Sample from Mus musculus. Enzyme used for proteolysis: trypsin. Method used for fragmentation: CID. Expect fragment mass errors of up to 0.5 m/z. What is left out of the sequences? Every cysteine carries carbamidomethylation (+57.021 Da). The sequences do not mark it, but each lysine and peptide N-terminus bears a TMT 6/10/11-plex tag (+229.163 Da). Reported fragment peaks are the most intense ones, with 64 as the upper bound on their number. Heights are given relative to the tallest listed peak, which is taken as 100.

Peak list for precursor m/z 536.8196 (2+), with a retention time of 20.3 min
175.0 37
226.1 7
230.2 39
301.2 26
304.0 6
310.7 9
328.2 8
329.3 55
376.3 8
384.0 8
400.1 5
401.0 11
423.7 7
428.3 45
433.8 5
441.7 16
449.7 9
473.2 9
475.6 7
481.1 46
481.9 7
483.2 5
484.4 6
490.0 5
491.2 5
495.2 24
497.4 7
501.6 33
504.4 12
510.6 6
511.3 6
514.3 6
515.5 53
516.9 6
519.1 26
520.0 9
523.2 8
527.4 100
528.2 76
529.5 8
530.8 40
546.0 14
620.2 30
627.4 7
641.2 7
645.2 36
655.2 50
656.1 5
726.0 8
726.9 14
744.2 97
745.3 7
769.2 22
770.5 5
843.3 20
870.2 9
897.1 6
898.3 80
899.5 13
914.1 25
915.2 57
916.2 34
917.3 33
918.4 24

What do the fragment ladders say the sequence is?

The precursor has m/z 536.8196 and charge 2+, which gives a neutral mass of 1071.625 Da.

y fragments, read from the C-terminus, starting with one water and one proton (19.018):
y1 175.0: +156.0 = R
y2 304.0: +129.0 = E
y4 546.0: +242.0 = a gap that fits E + L/I, or N + Q (order open)
y5 645.2: +99.2 = V
y6 744.2: +99.0 = V
What remains between the final y ion and the whole peptide (MH+)? 328.4 = V with the terminal +229.16

b series, reading in from the N-terminus, initial value a proton (1.007):
b1 329.3: +328.3 = V with the terminal +229.16
b2 428.3: +99.0 = V
b3 527.4: +99.1 = V
b4 655.2: +127.8 = Q
b5 769.2: +114.0 = N
b6 898.3: +129.1 = E
From the final b ion to the whole peptide (MH+ minus water): 156.3 = R

VVVQNER is the matched peptide, and its calculated mass is 1071.624 Da.

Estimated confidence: 99%
Peak identities:
ion	m/z
b3	527.4
y6	744.2
b6	898.3
b1	329.3
b4	655.2
b2	428.3
y1	175.0
y5	645.2
a1	301.2
b5	769.2
y4	546.0
b6 iso1	899.5
y3-NH3	401.0
y6 iso1	745.3
y2	304.0
b4 iso1	656.1